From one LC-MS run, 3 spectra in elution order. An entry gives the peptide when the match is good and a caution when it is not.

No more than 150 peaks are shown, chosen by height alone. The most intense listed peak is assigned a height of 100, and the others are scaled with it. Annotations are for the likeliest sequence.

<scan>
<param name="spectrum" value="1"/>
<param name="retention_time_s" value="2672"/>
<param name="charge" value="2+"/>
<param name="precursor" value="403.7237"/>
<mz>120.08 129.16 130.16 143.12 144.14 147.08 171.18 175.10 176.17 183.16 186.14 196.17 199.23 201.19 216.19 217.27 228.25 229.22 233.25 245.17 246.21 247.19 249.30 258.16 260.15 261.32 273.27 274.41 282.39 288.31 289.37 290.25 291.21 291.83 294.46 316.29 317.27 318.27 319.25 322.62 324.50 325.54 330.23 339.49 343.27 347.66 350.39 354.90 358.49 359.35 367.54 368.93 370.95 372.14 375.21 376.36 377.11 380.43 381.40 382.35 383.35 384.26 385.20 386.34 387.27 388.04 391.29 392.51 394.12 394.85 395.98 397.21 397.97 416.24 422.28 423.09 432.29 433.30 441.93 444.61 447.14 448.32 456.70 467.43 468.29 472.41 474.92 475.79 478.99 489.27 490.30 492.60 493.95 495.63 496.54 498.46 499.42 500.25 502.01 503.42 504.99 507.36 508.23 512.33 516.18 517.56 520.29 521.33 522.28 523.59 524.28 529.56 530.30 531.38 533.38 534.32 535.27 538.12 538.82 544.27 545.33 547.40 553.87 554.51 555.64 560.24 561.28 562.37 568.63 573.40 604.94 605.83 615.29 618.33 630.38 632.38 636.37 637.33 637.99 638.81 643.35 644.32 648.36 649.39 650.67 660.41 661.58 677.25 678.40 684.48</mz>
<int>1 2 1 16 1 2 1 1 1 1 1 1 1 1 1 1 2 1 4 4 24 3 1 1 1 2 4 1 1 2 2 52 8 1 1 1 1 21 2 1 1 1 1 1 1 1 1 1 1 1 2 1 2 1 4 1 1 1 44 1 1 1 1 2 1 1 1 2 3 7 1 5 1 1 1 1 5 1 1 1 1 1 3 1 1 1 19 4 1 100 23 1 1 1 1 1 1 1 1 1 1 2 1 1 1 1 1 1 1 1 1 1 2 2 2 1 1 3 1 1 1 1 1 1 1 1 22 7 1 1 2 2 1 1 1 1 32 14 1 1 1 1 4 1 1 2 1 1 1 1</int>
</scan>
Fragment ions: a1 at 143.12; y5^2+ at 245.17; y2 at 246.21; a2 at 290.25; b2 at 318.27; prec-H2O^2+ at 394.85; y5 at 489.27; y5 iso1 at 490.30; b5 at 561.28; b5 iso1 at 562.37; y6 at 636.37; y6 iso1 at 637.33
Proposed peptide: (cam)-IFGGEVK (prob. 0.75)
Measured neutral mass: 805.433 Da

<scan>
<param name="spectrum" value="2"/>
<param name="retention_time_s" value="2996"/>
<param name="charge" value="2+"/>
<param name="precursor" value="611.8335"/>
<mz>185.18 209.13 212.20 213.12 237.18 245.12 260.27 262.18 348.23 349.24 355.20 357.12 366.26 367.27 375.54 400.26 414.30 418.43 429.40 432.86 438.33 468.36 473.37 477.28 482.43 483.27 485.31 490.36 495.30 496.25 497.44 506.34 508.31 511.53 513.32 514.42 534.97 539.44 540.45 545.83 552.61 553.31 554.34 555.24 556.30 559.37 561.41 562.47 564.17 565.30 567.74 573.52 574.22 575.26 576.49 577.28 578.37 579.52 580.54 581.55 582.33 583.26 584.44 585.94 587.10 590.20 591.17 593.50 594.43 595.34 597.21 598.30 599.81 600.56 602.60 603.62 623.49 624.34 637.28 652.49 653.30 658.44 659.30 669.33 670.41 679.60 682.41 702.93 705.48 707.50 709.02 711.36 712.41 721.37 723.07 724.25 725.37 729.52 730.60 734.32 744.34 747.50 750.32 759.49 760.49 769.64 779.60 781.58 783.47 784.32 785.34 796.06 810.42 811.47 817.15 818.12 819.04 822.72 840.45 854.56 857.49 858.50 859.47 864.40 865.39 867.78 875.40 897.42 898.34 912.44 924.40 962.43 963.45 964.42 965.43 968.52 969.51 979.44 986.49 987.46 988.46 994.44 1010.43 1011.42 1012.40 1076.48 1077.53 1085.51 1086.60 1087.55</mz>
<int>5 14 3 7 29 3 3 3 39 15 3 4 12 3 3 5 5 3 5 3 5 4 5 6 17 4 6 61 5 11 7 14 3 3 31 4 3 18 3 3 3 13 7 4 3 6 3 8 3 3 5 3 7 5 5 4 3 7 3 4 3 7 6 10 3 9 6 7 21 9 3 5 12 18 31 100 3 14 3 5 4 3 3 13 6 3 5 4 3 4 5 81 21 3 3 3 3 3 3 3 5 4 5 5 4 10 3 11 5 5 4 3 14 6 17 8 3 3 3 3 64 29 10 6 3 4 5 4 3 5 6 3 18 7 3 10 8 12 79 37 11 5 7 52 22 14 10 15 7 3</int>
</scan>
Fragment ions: a2 at 209.13; b2 at 237.18; b3-H2O at 348.23; b3 at 366.26; b3 iso1 at 367.27; y4 at 473.37; b8^2+ at 482.43; prec-H2O^2+ at 602.60; prec-NH3^2+ at 603.62; b5 at 637.28; b6 at 750.32; y7-NH3 at 840.45; y7 at 857.49; y7 iso1 at 858.50; b7 at 864.40; b7 iso1 at 865.39; b8 at 963.45; b8 iso1 at 964.42; y8-H2O at 968.52; y8 at 986.49; y8 iso1 at 987.46; b9 at 1076.48; b9 iso1 at 1077.53; y9 at 1085.51; y9 iso1 at 1086.60
Proposed peptide: HVEPC(pam)LNVIK (prob. 0.90)
Chemical formula: C54H91N15O15S
Calculated monoisotopic mass: 1221.6540 Da
Precursor mass error: -1.3 ppm
Explained intensity: 37%
Measured neutral mass: 1221.652 Da

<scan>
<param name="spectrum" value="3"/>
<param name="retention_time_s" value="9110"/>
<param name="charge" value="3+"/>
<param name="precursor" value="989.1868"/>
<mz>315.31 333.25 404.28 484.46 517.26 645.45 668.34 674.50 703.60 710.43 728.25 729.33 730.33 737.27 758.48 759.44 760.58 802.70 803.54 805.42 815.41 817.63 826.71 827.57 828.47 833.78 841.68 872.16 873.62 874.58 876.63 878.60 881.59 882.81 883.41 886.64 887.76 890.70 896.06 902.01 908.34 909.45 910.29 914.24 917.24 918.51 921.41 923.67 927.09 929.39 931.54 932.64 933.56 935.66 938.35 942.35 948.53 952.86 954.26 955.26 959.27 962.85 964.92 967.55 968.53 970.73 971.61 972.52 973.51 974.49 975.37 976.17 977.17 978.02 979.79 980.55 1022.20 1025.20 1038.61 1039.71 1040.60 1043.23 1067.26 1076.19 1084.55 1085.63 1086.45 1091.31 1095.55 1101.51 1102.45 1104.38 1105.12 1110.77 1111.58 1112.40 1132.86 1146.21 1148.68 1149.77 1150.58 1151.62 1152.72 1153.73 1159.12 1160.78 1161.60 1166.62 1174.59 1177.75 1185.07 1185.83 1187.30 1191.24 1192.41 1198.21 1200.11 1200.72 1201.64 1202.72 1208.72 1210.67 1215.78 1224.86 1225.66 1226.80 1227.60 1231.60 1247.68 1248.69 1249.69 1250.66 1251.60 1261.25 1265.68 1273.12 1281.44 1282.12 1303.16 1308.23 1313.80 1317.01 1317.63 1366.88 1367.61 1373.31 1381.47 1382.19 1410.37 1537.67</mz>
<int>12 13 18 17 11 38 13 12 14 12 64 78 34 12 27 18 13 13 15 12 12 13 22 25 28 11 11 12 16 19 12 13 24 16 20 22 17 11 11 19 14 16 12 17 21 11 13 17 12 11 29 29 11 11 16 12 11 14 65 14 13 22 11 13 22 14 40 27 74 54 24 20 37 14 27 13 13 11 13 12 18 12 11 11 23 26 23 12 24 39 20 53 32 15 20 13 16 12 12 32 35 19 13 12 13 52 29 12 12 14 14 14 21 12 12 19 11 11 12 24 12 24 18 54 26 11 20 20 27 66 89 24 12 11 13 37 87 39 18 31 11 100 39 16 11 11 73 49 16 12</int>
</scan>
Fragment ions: y3 at 333.25; y4 at 404.28; y5 at 517.26; y6 at 645.45; y7 at 758.48; y8 at 886.64; b8 at 908.34; y9 at 973.51; y9 iso1 at 974.49; y10 at 1101.51; y10 iso1 at 1102.45; b20^2+ at 1104.38; b21^2+ at 1160.78; b10 at 1166.62; y11 at 1200.72; b22^2+ at 1224.86; b11 at 1265.68; b23^2+ at 1281.44; y12 at 1313.80; b24^2+ at 1317.01; b25^2+ at 1381.47
Proposed peptide: LQVEHTVTEEVTGIDLVQSQIQIAEGK at M+1 (prob. 0.30) / LQ(deam)VEHTVTEEVTGIDLVQSQIQIAEGK (prob. 0.25) / LQVEHTVTEEVTGIDLVQ(deam)SQIQIAEGK (prob. 0.20)
Measured neutral mass: 2964.539 Da (M+1 peak)

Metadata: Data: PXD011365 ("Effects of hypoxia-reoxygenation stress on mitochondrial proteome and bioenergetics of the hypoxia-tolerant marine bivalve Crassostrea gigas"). This sample is of Magallana gigas origin. Sample details: material: gill mitochondria; extract: phosphoprotein-enriched mitochondrial proteins. Digestion protease: trypsin. Fragmentation by CID. Low-resolution MS/MS; allow 0.5 m/z on fragment masses.